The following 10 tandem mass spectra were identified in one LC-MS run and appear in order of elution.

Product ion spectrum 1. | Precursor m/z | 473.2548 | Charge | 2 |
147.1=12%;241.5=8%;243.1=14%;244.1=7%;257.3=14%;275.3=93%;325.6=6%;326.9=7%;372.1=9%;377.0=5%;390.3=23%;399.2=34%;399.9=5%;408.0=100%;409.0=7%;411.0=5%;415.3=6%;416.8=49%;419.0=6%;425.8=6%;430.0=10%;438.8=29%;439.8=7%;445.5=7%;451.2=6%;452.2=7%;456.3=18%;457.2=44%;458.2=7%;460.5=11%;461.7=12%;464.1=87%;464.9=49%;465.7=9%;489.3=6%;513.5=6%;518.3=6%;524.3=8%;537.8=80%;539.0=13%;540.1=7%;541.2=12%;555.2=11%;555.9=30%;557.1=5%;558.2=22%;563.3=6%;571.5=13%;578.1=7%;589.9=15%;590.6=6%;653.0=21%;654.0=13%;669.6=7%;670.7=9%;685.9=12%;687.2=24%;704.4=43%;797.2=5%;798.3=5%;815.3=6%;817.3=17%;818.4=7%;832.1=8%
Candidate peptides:
- (ac)-AQNTVDKK (prob. 0.99)
Measured neutral mass: 944.495 Da
Peak annotations: {"y1": 147.1, "y2-H2O": 257.3, "y2": 275.3, "y3-H2O": 372.1, "y3": 390.3, "y7^2+": 416.8, "b4": 457.2, "b4 isotope": 458.2, "precursor-H2O^2+": 464.1, "y4": 489.3, "y6-NH3": 687.2, "y6": 704.4}

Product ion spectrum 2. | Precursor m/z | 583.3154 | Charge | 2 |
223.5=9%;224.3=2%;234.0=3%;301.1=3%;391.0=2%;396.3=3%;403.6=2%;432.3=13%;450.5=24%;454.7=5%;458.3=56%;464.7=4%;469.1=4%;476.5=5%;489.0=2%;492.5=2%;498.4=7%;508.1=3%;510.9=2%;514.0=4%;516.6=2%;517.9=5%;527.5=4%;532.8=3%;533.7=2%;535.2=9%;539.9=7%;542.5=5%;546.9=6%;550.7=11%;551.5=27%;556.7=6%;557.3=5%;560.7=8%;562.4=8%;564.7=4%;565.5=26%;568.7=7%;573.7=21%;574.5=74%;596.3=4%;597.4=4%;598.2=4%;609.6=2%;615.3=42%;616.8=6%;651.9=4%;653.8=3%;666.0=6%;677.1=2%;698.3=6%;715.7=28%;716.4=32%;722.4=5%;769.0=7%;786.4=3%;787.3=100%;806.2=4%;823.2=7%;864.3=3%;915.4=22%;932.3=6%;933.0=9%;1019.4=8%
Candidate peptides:
- SYKATPGNISK (prob. 0.99)
Measured neutral mass: 1164.616 Da
Peak annotations: {"b4-H2O": 432.3, "b4": 450.5, "y9^2+": 458.3, "b5": 551.5, "precursor-H2O^2+": 574.5, "y6": 615.3, "y7-H2O": 698.3, "y7": 716.4, "y8": 787.3, "y9 or b9-NH3": 915.4, "b10": 1019.4}

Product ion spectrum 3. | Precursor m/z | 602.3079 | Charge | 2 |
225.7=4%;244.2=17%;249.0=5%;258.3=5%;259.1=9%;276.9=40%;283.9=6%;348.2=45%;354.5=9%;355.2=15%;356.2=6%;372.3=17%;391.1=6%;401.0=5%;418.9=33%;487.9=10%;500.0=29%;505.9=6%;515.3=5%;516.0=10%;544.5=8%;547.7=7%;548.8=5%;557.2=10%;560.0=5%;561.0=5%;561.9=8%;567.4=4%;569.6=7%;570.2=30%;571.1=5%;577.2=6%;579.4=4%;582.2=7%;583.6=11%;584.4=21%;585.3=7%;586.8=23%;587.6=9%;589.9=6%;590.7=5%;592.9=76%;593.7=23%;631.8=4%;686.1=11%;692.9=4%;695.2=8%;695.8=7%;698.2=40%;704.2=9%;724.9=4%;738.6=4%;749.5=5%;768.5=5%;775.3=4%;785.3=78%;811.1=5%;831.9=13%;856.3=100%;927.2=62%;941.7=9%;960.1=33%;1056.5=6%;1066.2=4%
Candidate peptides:
- M(ox)EAASVVQQPK (prob. 0.99)
Measured neutral mass: 1202.601 Da
Peak annotations: {"y2": 244.2, "a2": 249.0, "b2-H2O": 259.1, "b2": 276.9, "b3": 348.2, "y3": 372.3, "b4-H2O": 401.0, "b4": 418.9, "b5-H2O": 487.9, "y4": 500.0, "b5": 505.9, "y5-NH3": 582.2, "precursor-H2O^2+": 592.9, "b7-H2O": 686.1, "y6": 698.2, "b7": 704.2, "y7": 785.3, "y8": 856.3, "y9": 927.2, "b9": 960.1, "y10": 1056.5}

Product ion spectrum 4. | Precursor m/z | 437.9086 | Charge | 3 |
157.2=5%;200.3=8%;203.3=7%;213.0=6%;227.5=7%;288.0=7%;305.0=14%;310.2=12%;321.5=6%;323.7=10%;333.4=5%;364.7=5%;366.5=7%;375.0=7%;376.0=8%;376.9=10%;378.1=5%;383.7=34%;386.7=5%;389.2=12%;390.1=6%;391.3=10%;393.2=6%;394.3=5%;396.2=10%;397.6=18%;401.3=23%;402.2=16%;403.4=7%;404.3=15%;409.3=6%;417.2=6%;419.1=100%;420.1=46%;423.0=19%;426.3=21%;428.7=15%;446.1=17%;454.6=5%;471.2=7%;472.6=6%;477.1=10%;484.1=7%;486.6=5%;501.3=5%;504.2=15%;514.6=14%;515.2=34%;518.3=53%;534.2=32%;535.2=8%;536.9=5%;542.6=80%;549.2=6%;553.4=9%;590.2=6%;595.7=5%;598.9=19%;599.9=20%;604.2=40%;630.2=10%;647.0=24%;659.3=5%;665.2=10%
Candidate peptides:
- NLKQYFNVGTK (prob. 0.99)
Measured neutral mass: 1310.704 Da
Peak annotations: {"y3": 305.0, "y6^2+": 333.4, "b6^2+": 397.6, "y4": 404.3, "b4": 484.1, "b8^2+": 504.2, "y5": 518.3, "y9^2+": 542.6, "y6": 665.2}

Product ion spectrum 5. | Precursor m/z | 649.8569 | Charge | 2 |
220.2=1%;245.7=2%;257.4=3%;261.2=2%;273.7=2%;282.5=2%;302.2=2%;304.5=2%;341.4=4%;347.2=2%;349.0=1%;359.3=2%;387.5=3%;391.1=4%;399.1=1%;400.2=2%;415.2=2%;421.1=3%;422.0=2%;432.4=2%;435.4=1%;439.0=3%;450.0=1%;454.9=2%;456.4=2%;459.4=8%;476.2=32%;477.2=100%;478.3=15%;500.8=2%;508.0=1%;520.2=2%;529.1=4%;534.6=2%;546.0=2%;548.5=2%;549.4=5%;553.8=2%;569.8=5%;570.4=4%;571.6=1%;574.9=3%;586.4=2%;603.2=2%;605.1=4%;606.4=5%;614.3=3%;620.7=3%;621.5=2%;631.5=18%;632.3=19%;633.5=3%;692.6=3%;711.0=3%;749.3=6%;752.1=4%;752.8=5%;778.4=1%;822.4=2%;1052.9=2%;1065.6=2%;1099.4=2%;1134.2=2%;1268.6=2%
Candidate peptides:
- SLYISQPYLSK (prob. 0.90)
Measured neutral mass: 1297.699 Da
Peak annotations: {"y5^2+": 304.5, "b4-H2O or y8-H2O^2+": 459.4, "b4": 477.2, "b4 isotope": 478.3, "y10^2+": 606.4, "b6": 692.6, "y7": 822.4}

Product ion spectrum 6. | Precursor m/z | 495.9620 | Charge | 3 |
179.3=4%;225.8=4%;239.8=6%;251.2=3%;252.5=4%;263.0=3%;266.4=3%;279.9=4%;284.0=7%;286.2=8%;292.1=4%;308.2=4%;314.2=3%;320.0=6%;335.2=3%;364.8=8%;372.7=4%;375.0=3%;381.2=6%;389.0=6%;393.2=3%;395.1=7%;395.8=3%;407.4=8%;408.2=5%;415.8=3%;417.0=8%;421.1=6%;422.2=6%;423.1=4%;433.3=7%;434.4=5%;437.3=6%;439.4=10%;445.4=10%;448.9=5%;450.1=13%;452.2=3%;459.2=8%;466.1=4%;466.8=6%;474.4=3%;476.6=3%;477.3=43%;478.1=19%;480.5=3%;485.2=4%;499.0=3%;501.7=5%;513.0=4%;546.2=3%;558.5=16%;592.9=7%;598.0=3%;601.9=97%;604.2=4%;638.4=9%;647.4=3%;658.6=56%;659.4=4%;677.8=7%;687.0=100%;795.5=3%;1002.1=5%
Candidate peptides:
- LGISLLGTGKELER (prob. 0.99)
Measured neutral mass: 1484.864 Da
Peak annotations: {"y2-H2O": 286.2, "y7^2+": 417.0, "y12^3+": 439.4, "y8^2+": 445.4, "y4": 546.2, "y10^2+": 558.5, "y11^2+": 601.9, "y12^2+": 658.6, "y13^2+": 687.0}

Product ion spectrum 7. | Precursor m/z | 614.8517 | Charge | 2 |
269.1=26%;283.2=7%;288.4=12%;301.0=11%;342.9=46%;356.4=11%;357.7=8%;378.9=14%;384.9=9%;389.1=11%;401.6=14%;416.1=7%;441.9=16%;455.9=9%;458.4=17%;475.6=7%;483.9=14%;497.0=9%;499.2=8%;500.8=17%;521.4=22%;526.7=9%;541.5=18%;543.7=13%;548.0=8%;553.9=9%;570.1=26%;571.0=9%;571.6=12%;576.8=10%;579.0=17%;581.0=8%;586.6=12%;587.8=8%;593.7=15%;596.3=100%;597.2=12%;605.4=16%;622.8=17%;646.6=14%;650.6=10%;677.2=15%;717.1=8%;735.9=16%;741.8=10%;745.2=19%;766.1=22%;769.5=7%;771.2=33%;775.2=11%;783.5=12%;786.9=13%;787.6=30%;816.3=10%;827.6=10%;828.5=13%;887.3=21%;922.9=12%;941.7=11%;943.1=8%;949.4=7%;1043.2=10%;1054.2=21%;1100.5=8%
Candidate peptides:
- DNIVETVGIIR (prob. 0.99)
Measured neutral mass: 1227.689 Da
Peak annotations: {"b3": 342.9, "b4": 441.9, "y7-H2O": 769.5, "b7": 771.2, "y7": 787.6}

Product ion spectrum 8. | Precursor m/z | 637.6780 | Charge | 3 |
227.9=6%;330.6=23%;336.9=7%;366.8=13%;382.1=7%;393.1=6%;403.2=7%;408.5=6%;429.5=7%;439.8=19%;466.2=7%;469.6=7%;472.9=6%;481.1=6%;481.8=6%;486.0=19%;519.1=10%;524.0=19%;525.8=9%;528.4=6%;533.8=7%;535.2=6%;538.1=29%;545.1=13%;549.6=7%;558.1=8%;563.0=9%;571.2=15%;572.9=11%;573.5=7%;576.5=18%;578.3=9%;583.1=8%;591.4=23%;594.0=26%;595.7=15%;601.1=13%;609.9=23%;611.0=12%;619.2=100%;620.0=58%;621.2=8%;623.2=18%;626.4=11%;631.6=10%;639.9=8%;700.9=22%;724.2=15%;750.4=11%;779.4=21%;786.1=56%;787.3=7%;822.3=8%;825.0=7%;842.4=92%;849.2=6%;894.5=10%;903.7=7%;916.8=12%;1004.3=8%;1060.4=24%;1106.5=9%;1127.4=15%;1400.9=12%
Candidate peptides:
- NIIAVGAGALHGLGYGDNAK (prob. 0.90)
Measured neutral mass: 1910.012 Da
Peak annotations: {"b12^2+": 538.1, "y11^2+": 572.9, "b14^2+": 623.2, "precursor-H2O^3+": 631.6, "y15^2+": 700.9, "y7 or b16-H2O^2+": 724.2, "y16^2+ or b9-NH3": 750.4, "y17^2+": 786.1, "y18^2+": 842.4, "y9": 894.5, "y15": 1400.9}

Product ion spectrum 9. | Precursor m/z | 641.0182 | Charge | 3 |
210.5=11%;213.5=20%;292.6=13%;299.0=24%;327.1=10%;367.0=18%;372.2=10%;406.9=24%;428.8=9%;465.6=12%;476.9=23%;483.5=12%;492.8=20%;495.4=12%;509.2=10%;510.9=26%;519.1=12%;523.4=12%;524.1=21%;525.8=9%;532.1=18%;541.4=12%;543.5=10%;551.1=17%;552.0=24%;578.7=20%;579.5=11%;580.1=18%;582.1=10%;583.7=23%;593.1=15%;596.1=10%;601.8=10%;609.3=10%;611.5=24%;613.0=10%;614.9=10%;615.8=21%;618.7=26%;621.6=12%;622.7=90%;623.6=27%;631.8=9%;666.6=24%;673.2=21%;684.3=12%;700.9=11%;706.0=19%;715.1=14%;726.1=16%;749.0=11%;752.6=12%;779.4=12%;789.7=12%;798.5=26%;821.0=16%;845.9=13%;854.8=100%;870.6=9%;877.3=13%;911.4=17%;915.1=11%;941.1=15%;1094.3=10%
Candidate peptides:
- VLIVDDFLKGGGTINGM(ox)R (prob. 0.90)
Measured neutral mass: 1920.033 Da
Peak annotations: {"b10^2+": 551.1, "b14^2+": 715.1, "y14^2+": 749.0, "y15^2+": 798.5, "y16^2+": 854.8}

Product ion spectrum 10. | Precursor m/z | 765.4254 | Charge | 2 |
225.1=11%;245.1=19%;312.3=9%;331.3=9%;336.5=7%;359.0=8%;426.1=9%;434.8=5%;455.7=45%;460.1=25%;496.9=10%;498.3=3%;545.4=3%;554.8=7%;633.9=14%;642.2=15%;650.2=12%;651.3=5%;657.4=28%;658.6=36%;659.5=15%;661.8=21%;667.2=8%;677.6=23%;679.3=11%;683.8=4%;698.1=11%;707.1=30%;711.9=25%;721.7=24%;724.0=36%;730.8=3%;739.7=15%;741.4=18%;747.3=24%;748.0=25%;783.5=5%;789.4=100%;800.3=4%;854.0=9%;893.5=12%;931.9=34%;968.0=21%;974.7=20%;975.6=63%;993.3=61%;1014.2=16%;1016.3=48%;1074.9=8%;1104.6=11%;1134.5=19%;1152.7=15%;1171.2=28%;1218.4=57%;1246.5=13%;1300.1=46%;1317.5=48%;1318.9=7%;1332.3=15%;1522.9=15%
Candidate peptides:
- VIVNEWPFGELVK (prob. 0.99)
Measured neutral mass: 1528.836 Da
Peak annotations: {"y3": 359.0, "b4": 426.1, "y5": 545.4, "y11-H2O^2+": 650.2, "b6": 741.4, "y7": 789.4, "y8": 975.6, "y9": 1104.6, "b10": 1171.2, "y10": 1218.4, "y11": 1317.5}

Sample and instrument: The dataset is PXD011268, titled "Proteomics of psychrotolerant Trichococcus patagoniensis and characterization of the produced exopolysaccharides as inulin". Taxon: Trichococcus patagoniensis. Sample conditions: strain: DSM 18806T; material: cells; treatment: growth at 30 °C; extract: French press lysate, in-gel tryptic digest; fraction: gel slice c. The protease used was trypsin. Which instrument and fragmentation? LTQ Orbitrap and CID. Fragments were measured at unit resolution, so match them within 0.5 m/z.